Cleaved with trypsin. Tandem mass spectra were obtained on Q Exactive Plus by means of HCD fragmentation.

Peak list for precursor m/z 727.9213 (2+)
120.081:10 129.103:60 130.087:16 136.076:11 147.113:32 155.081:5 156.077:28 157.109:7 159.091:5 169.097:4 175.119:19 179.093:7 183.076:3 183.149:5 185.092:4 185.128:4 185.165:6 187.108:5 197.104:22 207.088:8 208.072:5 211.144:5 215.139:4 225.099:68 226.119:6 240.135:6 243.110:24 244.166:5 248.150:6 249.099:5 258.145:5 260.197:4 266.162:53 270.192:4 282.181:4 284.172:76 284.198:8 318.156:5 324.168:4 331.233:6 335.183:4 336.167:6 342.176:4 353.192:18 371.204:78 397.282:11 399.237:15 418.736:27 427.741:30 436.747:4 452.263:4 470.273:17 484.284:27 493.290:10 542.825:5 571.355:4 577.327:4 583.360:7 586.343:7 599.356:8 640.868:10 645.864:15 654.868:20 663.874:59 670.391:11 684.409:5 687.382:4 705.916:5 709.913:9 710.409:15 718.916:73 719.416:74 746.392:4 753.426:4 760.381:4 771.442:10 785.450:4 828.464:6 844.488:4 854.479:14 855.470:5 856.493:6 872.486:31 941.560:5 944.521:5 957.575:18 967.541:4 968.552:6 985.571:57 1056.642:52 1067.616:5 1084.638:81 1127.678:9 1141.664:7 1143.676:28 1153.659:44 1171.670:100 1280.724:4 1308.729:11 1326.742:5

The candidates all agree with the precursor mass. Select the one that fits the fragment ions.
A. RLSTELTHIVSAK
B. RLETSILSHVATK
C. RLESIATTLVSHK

Result: C, RLESIATTLVSHK. Matched b and y ions per candidate: 4 for A, 5 for B and 23 for C.

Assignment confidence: almost certain
Ions assigned: 129.10 (y1-H2O), 130.09 (y1-NH3), 147.11 (y1), 169.10 (int VS-H2O), 185.13 (int IA), 187.11 (int VS), 197.10 (int SH-CO), 207.09 (int SH-H2O), 215.14 (int TL), 225.10 (int SH), 266.16 (y2-H2O), 270.19 (b2), 284.17 (y2), 324.17 (int VSH), 353.19 (y3-H2O), 371.20 (y3), 399.24 (b3), 427.74 (b8-H2O 2+), 436.75 (b8 2+), 452.26 (y4-H2O), 470.27 (y4), 484.28 (b9-H2O 2+), 493.29 (b9 2+), 542.83 (b10 2+), 571.36 (a5), 577.33 (b11-H2O 2+), 583.36 (y5), 586.34 (b11 2+), 599.36 (b5), 640.87 (y12-H2O 2+), 645.86 (b12-H2O 2+), 654.87 (b12 2+), 670.39 (b6), 684.41 (y6), 718.92 (parent-H2O 2+), 719.42 (parent-NH3 2+), 753.43 (b7-H2O), 771.44 (b7), 785.45 (y7), 844.49 (a8), 854.48 (b8-H2O), 855.47 (b8-NH3), 856.49 (y8), 872.49 (b8), 957.58 (a9), 968.55 (b9-NH3), 985.57 (b9), 1056.64 (a10), 1067.62 (b10-NH3), 1084.64 (b10), 1143.68 (a11), 1153.66 (b11-H2O), 1171.67 (b11), 1280.72 (y12-H2O), 1308.73 (b12)